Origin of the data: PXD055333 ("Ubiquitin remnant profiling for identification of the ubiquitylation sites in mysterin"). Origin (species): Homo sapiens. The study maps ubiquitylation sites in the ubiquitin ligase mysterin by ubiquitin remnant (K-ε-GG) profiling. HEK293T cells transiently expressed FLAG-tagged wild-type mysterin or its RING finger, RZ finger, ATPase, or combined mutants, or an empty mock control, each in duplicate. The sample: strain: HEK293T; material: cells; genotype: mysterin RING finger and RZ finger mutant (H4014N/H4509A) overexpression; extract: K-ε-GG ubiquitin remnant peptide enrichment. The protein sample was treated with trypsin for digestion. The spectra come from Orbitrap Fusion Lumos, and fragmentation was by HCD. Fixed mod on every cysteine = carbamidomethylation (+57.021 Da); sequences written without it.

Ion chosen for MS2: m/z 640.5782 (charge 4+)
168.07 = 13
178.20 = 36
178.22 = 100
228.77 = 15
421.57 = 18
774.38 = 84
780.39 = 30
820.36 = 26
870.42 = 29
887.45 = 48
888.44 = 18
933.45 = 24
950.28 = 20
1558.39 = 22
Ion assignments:
774.38 → y6
887.45 → y7 +L
820.36 → b6
933.45 → b7 +L
780.39 → b11^2
870.42 → y7-NH3
Peptide: QRYEDQLK[+114.0429]QQQLLNEENLR [good]
Cleavages seen: 5 of 18 | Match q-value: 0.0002 | Precursor neutral mass: 2558.284 Da